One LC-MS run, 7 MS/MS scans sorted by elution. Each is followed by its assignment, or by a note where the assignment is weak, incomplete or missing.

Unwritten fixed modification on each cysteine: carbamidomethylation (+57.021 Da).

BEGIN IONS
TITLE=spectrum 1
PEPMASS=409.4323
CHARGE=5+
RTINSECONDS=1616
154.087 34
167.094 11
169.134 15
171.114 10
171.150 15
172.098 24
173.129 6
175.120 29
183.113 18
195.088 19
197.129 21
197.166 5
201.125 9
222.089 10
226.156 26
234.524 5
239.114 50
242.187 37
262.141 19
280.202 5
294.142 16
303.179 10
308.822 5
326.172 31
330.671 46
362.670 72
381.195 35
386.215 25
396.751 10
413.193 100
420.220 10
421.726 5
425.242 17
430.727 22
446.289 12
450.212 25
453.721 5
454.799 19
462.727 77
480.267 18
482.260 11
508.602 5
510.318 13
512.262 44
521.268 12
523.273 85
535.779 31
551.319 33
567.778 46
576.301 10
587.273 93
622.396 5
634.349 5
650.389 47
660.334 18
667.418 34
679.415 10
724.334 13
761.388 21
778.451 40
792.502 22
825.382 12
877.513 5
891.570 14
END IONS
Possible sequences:
1. IKPKPVEVQVVTHHM[+15.9949]QR via the M+1 peak [98%]
Peak assignments:
y6^2	413.193
y4	587.273
y4-64	523.273
y7^2	462.727
y5^2	362.670
int(TH)	239.114
int(PKPVEV)	650.389
y5-64^2	330.671
y9-17^2	567.778
y8^2	512.262
b2	242.187
y6-64^2	381.195
int(PKPVE)	551.319
int(PVE)	326.172
y1	175.120
int(KP)	226.156
y3-64	386.215
y3	450.212
b7	792.502
y7-64^2	430.727
y6-64	761.388
int(PV)	197.129
y4-64^2	262.141
y5-64	660.334
int(VT-18)	183.113
y8-64^2	480.267
int(PVEV)	425.242
y4^2	294.142
int(PV-28)	169.134
b8	891.570
y5	724.334
b9^2	510.318
y6	825.382
b8^2	446.289
y2	303.179
b7^2	396.751
int(VT)	201.125
int(VT-28)	173.129
y7-18^2	453.721
y7^3	308.822

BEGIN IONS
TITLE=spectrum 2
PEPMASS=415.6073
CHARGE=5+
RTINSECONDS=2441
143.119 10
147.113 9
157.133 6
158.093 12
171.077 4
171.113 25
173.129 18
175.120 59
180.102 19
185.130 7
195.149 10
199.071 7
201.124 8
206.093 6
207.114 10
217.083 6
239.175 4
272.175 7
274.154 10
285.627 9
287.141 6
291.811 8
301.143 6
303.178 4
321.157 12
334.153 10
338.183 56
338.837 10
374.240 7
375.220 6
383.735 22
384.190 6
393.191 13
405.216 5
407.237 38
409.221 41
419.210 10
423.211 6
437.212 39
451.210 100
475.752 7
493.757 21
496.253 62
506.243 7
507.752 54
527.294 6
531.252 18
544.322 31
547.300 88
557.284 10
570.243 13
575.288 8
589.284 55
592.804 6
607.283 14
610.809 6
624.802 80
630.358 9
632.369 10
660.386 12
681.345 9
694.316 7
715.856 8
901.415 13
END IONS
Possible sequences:
1. RHEM[+15.9949]PPHIYAISESAYR via the M+1 peak [99%]
Peak assignments:
b7^2	451.210
b10^2	624.802
y4	496.253
y1	175.120
y2	338.183
b9^2	589.284
b8^2	507.752
y3	409.221
int(IS-28)	173.129
y5-18	607.283
b7	901.415
b4	570.243
b9^3	393.191
y2-17	321.157
y1-17	158.093
b8^3	338.837
b5^2	334.153
b4^2	285.627
b11^2	681.345
int(IS)	201.124
b12-18^2	715.856
int(SE-18)	199.071
y6-18	694.316
int(AI)	185.130
int(SE)	217.083
b7^3	301.143
b3	423.211
int(AI-28)	157.133

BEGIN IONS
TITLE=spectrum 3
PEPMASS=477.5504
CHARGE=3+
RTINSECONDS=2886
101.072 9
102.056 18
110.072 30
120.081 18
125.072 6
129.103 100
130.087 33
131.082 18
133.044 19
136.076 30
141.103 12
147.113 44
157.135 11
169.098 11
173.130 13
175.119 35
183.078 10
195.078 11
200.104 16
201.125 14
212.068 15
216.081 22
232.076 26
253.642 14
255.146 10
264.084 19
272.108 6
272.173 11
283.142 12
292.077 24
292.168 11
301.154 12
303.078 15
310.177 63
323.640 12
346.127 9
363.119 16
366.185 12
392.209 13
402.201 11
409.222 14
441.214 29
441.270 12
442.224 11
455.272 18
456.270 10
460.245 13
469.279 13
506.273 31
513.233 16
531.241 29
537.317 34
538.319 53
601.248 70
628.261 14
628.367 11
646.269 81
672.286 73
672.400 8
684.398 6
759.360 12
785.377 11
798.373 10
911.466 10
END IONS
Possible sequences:
1. N[+0.9840]GKTEDLACMYK [98%]
Peak assignments:
y1-18	129.103
b6	646.269
y5	672.286
y4	601.248
y2	310.177
y1	147.113
y1-17	130.087
immonium Y	136.076
b5	531.241
y3	441.214
immonium C(cam)	133.044
immonium E	102.056
int(ACM)	363.119
b5-18	513.233
b6-18	628.261
b6^2	323.640
b7	759.360
b3	301.154
b3-18	283.142
y6	785.377
b4	402.201
y2-18	292.168
int(TED)	346.127

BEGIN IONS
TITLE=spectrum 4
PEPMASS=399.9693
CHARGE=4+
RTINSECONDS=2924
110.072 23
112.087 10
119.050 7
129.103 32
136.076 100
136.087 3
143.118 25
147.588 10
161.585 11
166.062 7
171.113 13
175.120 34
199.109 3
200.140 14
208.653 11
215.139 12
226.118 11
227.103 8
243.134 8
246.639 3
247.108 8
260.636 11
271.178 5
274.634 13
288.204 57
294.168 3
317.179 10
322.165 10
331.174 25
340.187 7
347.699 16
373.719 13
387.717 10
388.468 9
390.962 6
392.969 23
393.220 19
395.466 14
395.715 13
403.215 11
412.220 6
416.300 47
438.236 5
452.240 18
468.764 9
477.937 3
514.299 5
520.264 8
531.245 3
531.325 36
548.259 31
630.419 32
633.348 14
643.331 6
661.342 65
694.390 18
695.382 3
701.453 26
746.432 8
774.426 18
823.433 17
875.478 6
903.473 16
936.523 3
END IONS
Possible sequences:
1. [+27.9949]-HRPELIEYDKLR [90%]
Peak assignments:
immonium Y	136.076
b5	661.342
y2	288.204
y3	416.300
y4	531.325
y1	175.120
b4	548.259
b5^2	331.174
immonium H	110.072
y5	694.390
b6	774.426
b7^2	452.240
y6	823.433
y5^2	347.699
b7	903.473
y3-17^2	200.140
precursor-18^4	395.466
a5	633.348
b4^2	274.634
precursor-17^4	395.715
int(EL-28)	215.139
y6-18^2	403.215
b2^2	161.585
y3^2	208.653
immonium R-17	112.087
b6^2	387.717
b2	322.165
y7^2	468.764
int(PE)	227.103
int(EL)	243.134
a6	746.432
a4	520.264
b1	166.062
int(PEL)	340.187
a7	875.478
y6^2	412.220
b5-18	643.331
y4-17	514.299
y2-17	271.178
int(PE-28)	199.109
y11^3	477.937
y7	936.523
a2	294.168

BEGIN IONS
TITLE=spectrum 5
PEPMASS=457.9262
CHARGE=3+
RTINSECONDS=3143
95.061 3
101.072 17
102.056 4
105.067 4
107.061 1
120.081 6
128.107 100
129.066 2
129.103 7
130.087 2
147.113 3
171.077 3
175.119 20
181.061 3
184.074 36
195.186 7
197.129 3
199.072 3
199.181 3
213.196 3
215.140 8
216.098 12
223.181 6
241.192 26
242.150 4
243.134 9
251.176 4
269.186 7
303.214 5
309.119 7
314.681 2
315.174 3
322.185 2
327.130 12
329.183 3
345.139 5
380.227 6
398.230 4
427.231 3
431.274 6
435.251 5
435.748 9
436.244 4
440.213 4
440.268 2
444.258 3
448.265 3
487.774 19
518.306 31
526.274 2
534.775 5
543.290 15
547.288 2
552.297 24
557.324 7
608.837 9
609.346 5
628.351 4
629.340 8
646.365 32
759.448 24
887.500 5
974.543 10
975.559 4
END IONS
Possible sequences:
1. [+42.0106]-LLESQLQSQKR [85%]
2. something else [15%]
Peak assignments:
a1	128.107
y5	646.365
y4	518.306
a2	241.192
y6	759.448
y9^2	552.297
y1	175.119
y8^2	487.774
immonium Q	101.072
y9-18^2	543.290
int(SQ)	216.098
int(ESQ-18)	327.130
y8	974.543
int(LE)	243.134
y7-17^2	435.748
y10^2	608.837
int(LE-28)	215.140
y5-17	629.340
b2	269.186
y3	431.274
y6^2	380.227
y2	303.214
y7-18^2	435.251
int(ESQ)	345.139
y7	887.500
b2-18	251.176
b3	398.230
y5-18	628.351
int(QL)	242.150
immonium E	102.056
y5-17^2	315.174
y7^2	444.258
int(SQL)	329.183
y5-18^2	314.681

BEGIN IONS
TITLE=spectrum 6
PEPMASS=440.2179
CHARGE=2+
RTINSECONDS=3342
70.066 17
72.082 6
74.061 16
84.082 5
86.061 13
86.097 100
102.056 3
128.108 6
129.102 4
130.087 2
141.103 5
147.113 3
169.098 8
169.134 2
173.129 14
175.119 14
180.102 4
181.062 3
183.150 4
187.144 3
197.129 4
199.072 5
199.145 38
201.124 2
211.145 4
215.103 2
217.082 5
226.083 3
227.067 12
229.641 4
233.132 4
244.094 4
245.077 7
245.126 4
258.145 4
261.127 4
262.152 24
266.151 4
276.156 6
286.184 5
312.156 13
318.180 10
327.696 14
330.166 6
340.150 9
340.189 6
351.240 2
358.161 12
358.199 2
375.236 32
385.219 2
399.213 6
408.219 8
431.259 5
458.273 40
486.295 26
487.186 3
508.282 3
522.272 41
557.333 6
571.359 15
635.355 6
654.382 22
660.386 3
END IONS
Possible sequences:
1. [+27.9949]-DTLM[+15.9949]ISR [75%]
2. DT[+27.9949]LM[+15.9949]ISR [10%]
3. something else [15%]
Peak assignments (top candidate):
immonium L/I	86.097
y4	522.272
y4-64	458.273
y3	375.236
y2	262.152
immonium T	74.061
y5-64	571.359
int(IS-28)	173.129
y1	175.119
b2-18	227.067
b3	358.161
y5^2	318.180
b3-18	340.150
precursor-64^2	408.219
b2	245.077
a3	330.166
y5	635.355
y5-64^2	286.184
a2	217.082
y2-17	245.126
int(LM[+15.9949]-28)	233.132
int(LM[+15.9949])	261.127
b4-18	487.186
int(IS)	201.124

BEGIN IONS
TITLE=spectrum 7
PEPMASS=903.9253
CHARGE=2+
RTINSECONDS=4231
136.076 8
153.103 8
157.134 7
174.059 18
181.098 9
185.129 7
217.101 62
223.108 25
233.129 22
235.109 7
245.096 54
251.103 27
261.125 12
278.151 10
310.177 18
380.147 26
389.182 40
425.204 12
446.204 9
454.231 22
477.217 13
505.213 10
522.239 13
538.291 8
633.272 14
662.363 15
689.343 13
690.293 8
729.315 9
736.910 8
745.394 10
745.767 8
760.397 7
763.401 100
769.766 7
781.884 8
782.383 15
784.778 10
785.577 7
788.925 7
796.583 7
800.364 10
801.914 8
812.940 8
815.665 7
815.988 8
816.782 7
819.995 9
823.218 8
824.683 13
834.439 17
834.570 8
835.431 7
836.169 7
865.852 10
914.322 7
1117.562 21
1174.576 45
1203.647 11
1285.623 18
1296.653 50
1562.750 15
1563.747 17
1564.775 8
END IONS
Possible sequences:
1. [+26.0157]-M[+15.9949]APYQGPDAAPGALDYK [90%]
Peak assignments:
y7	763.401
a2	217.101
b2	245.096
y12	1174.576
int(PYQ)	389.182
int(PGALD)	454.231
int(PY-28)	233.129
y11	1117.562
y2	310.177
b1	174.059
y15 isotope	1563.747
y8	834.439
y15	1562.750
y15^2 isotope	782.383
b5	633.272
a4	477.217
y3	425.204
int(PY)	261.125
b3-64	278.151
b4	505.213
y7-18	745.394
b2-64	181.098
int(PYQG)	446.204
y15^2	781.884
immonium Y	136.076
b6	690.293
y4	538.291
int(AL)	185.129
int(AL-28)	157.134

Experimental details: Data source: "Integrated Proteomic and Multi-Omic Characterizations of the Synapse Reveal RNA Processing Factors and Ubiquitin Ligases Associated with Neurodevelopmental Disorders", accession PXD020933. Organisms in this study: Homo sapiens and Mus musculus. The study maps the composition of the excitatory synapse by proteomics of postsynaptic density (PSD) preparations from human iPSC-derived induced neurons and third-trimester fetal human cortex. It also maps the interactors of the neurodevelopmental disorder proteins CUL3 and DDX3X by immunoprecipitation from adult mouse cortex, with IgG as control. Recorded for this sample: material: cortex; genotype: wild type; treatment: immunoprecipitation with anti-CUL3; time: adult; extract: immunoprecipitate. Proteins were subjected to digestion with trypsin. Instrument and fragmentation method: Q Exactive, HCD.